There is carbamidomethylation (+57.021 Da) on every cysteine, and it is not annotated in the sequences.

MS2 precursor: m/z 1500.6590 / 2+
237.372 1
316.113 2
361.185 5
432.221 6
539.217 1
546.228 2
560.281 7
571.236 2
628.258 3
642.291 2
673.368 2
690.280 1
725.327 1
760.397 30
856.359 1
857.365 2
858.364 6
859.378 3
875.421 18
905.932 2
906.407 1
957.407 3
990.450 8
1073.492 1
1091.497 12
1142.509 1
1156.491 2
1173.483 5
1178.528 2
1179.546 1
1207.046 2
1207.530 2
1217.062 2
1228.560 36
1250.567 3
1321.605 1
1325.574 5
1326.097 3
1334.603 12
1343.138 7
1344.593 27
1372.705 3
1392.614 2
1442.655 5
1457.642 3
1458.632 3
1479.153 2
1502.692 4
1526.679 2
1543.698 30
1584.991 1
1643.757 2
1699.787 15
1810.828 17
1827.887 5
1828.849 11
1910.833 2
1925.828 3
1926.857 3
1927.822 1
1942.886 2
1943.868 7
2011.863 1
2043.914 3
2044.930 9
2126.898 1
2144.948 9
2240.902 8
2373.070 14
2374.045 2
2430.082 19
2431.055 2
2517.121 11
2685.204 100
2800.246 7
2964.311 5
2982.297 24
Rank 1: AEDPASGPMTTDQGVTVDHTDDSLQAGER
Probability correct: 0.99
Competing matches: n/a
PTMs: none | Calculated mass: 2999.3051 Da | Precursor error: -0.5 ppm | Intensity explained: 72% | Bond coverage: 21 of 28 | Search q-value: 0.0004 | Protein's organism: Streptomyces rimosus | Neutral mass: 2999.303 Da
Ion assignments: b3 = 316.11 | y3 = 361.19 | y4 = 432.22 | internal PMTTD = 546.23 | y5 = 560.28 | b6 = 571.24 | b7 = 628.26 | y6 = 673.37 | y7 = 760.40 | b9 = 856.36 | y8 = 875.42 | b10 = 957.41 | y9 = 990.45 | y10-18 = 1073.49 | y10 = 1091.50 | b12 = 1173.48 | y22-17^2 = 1178.53 | y23-17^2 = 1207.05 | y11 = 1228.56 | y24-17^2 = 1250.57 | y12-18 = 1325.57 | y26-17^2 = 1334.60 | y13 = 1442.66 | b15 = 1457.64 | y14-17 = 1526.68 | y14 = 1543.70 | y16 = 1699.79 | y17-17 = 1810.83 | y18-17 = 1925.83 | y18 = 1942.89 | y19 = 2043.91 | y20 = 2144.95 | b22 = 2240.90 | y22 = 2373.07 | y23 = 2430.08 | y24 = 2517.12 | y26 = 2685.20 | y27 = 2800.25

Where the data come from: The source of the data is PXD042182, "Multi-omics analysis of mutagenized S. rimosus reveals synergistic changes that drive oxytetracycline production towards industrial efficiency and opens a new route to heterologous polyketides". This sample is of Streptomyces rimosus subsp. rimosus origin. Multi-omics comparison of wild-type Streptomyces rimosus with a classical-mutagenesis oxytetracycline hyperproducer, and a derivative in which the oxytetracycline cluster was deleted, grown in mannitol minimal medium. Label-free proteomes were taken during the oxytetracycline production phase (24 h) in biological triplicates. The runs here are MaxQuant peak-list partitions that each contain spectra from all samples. Experimental condition: material: cells. Enzyme used for proteolysis: trypsin. Acquired on Q Exactive HF. Fragment peaks have been charge-reduced to 1+ wherever their charge could be determined.